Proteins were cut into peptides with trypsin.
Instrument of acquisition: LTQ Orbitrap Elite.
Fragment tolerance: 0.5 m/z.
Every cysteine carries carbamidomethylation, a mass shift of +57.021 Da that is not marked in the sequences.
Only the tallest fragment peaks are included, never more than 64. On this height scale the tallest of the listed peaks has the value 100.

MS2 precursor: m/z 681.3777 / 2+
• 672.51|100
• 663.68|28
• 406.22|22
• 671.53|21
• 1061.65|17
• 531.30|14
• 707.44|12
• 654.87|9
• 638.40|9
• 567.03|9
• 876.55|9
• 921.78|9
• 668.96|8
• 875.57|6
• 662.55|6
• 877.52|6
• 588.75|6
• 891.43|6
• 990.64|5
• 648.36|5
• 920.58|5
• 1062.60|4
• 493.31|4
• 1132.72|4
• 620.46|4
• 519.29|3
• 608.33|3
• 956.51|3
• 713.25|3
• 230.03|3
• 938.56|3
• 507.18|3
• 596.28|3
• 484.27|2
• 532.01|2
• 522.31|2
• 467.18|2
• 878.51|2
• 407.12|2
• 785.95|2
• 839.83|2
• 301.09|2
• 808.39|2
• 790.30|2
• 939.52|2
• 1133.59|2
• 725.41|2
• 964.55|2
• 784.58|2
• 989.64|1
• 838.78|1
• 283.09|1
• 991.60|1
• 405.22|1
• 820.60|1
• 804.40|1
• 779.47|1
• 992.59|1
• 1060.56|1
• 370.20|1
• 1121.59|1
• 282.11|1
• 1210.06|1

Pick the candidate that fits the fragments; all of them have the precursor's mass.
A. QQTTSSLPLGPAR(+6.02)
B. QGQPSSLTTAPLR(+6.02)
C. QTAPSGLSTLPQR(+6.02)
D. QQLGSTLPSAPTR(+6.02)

Candidate C.

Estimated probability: 0.99
Interpreted peaks: b2 (230.03), y3 (406.22), y3 iso1 (407.12), b5-H2O (467.18), y4 (519.29), y10²⁺ (531.30), y11²⁺ (567.03), y5 (620.46), b7-NH3 (638.40), precursor-H2O²⁺ (672.51), y6 (707.44), b10-H2O (938.56), b10 (956.51), y10 (1061.65), y10 iso1 (1062.60), y11 (1132.72), y11 iso1 (1133.59)